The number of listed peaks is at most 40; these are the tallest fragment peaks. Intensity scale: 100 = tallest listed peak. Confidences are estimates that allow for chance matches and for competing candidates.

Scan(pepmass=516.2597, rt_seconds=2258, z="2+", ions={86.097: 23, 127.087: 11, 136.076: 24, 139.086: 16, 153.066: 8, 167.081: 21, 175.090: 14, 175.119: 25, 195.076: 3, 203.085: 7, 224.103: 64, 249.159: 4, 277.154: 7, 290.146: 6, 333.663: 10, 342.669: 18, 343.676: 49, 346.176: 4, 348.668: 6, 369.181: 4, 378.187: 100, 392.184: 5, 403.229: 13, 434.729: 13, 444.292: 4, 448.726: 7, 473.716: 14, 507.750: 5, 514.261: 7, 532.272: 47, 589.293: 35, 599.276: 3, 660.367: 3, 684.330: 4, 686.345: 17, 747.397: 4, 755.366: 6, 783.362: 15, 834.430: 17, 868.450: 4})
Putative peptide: YLS[-18.0106]PGELDR (confidence 90%)
Elemental formula: C46H70N12O15 | Bond coverage: 8 of 8 | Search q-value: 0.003 | Protein match: Allophycocyanin alpha chain (apcA, Q01951) | Protein positions: 17-25 | Protein's organism: Synechocystis sp. | Order not shown by the fragments: none
What each peak is:
- Imm-L/I, 86.097
- Imm-Y, 136.076
- int. S[-18.0106]P-CO, 139.086
- int. S[-18.0106]P, 167.081
- y1+, 175.119
- int. S[-18.0106]PG, 224.103
- a2+, 249.159
- b2+, 277.154
- y2+, 290.146
- y6++, 343.676
- b3+, 346.176
- y7-H2O++, 369.181
- y7++, 378.187
- y3+, 403.229
- y8++, 434.729
- parent-NH3++, 507.750
- y4-H2O+, 514.261
- y4+, 532.272
- y5+, 589.293
- y6+, 686.345
- y7+, 755.366
- y8+, 868.450

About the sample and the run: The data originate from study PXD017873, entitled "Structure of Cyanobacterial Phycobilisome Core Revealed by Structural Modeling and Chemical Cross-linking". organism=Synechocystis sp. PCC 6803 substr. GT-S. Experimental condition: treatment: BS3 chemical cross-linking. Digestion was done with trypsin. The instrument used was Q Exactive HF.